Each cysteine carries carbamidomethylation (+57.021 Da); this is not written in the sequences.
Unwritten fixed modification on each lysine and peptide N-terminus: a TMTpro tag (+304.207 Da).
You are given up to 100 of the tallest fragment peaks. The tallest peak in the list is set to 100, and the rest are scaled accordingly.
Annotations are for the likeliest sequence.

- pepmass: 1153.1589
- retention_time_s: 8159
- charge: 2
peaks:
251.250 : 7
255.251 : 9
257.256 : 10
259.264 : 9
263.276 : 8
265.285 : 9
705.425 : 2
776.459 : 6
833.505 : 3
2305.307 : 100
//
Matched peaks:
* 705.425 = b4+
* 776.459 = b5+
* 833.505 = y5+
* 2305.307 = p+
Shortlist:
1. GPVFAPPYEPLPEGVK - about even, 60%
2. another sequence or form - about even, 40%
Neutral mass: 2304.303 Da

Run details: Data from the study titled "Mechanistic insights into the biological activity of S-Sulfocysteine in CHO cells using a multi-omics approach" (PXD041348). Taxon: Cricetulus griseus. Sample conditions: run type: fraction series; strain: CHO-K1 GS; material: cells; extract: tryptic peptides, high pH reversed-phase fraction; fraction: fraction 3. The proteins were cleaved with trypsin. Acquisition was done on timsTOF Pro.